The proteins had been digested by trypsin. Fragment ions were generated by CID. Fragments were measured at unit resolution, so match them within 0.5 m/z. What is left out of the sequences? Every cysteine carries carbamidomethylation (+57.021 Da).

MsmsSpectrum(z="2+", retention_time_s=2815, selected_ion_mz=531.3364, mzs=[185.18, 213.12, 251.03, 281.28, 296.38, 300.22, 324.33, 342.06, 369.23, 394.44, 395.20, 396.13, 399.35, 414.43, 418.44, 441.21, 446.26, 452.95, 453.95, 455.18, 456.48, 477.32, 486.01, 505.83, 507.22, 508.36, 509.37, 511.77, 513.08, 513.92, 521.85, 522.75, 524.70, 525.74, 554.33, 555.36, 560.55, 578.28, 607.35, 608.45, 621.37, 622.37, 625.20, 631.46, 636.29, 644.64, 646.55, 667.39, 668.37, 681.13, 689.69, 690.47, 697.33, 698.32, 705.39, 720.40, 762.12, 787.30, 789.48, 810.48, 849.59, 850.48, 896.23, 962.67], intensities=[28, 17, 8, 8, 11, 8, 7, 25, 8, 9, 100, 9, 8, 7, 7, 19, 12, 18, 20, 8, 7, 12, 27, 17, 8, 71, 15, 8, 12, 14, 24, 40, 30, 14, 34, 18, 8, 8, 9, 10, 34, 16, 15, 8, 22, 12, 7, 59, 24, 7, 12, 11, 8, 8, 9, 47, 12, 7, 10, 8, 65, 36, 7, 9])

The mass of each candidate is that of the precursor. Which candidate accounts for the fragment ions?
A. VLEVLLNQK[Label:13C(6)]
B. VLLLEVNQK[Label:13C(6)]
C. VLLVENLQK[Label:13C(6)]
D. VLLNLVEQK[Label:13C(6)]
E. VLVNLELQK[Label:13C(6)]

A - VLEVLLNQK[Label:13C(6)]. b and y ions with a match: 12 for A, 6 for B, 8 for C, 6 for D and 7 for E.

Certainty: very high, 99%
Peak annotations: 185.18 a2, 213.12 b2, 281.28 y2, 342.06 b3, 395.20 y3, 396.13 y3+i, 441.21 b4, 508.36 y4, 509.37 y4+i, 554.33 b5, 621.37 y5, 622.37 y5+i, 667.39 b6, 668.37 b6+i, 720.40 y6, 849.59 y7, 850.48 y7+i, 962.67 y8